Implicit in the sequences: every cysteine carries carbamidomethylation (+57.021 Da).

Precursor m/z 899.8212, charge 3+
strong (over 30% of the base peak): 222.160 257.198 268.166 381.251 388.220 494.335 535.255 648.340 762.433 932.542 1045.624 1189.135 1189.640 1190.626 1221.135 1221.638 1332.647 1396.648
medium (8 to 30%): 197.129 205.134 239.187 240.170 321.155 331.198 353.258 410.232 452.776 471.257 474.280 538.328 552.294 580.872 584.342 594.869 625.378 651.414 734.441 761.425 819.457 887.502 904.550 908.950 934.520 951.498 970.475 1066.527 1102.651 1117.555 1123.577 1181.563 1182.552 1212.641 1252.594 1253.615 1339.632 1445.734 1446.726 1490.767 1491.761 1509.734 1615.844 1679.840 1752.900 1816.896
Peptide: KKPVALLMHGLLGSADDW[Trp->Kynurenin]LLM[Oxidation]GPSK, fairly high, 90%
Formula: C121H201N31O34S2
Calculated monoisotopic mass: 2696.4394 Da
Error: +0.9 ppm
Matched intensity: 73%
Cleavages seen: 16 of 24
Protein match: Egg-specific protein (693022, Q17219)
Protein's organism: Bombyx mori
Order taken from the database: P3-M8, P23-K25
Marked peaks:
int. PV	197.129
b(2)-H2O	239.187
b(2)-NH3	240.170
b(2)	257.198
int. PVA	268.166
y(3)	331.198
int. PVAL	381.251
y(4)	388.220
y(5)-CH4SO	471.257
int. PVALL	494.335
y(5)	535.255
b(10)^2	538.328
y(6)-CH4SO	584.342
b(11)^2	594.869
int. PVALLM	625.378
y(6)	648.340
b(12)^2	651.414
y(7)	761.425
y(8)-CH4SO	887.502
y(17)^2	908.950
y(8)	951.498
y(9)	1066.527
y(10)-CH4SO	1117.555
y(10)	1181.563
y(23)-CH4SO^2	1189.135
y(23)-CH4SO^2 isotope	1189.640
y(23)^2	1221.135
y(23)^2 isotope	1221.638
y(11)	1252.594
y(13)-CH4SO	1332.647
y(12)	1339.632
y(13)	1396.648
y(14)-CH4SO	1445.734
y(14)-CH4SO isotope	1446.726
y(14)	1509.734
y(16)-CH4SO	1615.844
y(16)	1679.840
y(17)-CH4SO	1752.900
y(17)	1816.896

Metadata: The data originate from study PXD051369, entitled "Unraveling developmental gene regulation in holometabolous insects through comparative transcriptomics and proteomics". Organism: Bombyx mori. Proteins were subjected to digestion with trypsin. Acquired on Orbitrap Exploris 480 with HCD.